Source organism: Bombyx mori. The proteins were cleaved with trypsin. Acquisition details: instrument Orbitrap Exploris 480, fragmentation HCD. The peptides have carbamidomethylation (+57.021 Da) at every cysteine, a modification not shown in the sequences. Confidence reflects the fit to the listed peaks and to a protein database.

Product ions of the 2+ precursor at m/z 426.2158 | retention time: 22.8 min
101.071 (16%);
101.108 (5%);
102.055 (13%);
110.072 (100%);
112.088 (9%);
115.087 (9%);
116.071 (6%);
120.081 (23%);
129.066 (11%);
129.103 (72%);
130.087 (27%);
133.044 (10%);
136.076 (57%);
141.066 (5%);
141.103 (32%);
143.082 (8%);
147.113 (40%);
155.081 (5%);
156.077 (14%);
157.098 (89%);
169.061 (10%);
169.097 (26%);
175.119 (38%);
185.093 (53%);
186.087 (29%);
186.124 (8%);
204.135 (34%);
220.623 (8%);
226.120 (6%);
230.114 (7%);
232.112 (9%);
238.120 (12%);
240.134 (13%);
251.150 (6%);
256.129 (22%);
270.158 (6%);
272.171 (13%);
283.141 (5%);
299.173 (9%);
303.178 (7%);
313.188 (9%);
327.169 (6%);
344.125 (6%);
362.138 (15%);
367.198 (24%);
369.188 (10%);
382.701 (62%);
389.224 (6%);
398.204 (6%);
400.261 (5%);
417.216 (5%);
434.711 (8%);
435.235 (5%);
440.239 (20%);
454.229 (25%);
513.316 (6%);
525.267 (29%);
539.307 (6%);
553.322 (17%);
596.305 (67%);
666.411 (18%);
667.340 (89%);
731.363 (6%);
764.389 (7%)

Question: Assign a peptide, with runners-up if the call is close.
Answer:
* SPAAASYGK	very high, 99%

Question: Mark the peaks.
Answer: 101.11 -> Imm-K | 115.09 -> internal AA-CO | 129.10 -> y1-H2O | 130.09 -> y1-NH3 | 136.08 -> Imm-Y | 141.10 -> internal PA-CO | 143.08 -> internal AA | 147.11 -> y1 | 157.10 -> a2 | 169.10 -> internal PA | 185.09 -> b2 | 186.12 -> y2-H2O | 204.14 -> y2 | 230.11 -> internal AAS | 238.12 -> b3-H2O | 240.13 -> internal PAA | 256.13 -> b3 | 299.17 -> a4 | 327.17 -> b4 | 367.20 -> y3 | 382.70 -> y8²⁺ | 398.20 -> b5 | 417.22 -> precursor-H2O²⁺ | 454.23 -> y4 | 525.27 -> y5 | 596.31 -> y6 | 667.34 -> y7 | 764.39 -> y8

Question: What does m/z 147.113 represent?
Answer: m/z 147.113 represents y1, namely the last residue (K), charge 1+.

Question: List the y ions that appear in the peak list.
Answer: y1, y2, y3, y4, y5, y6, y7 and y8.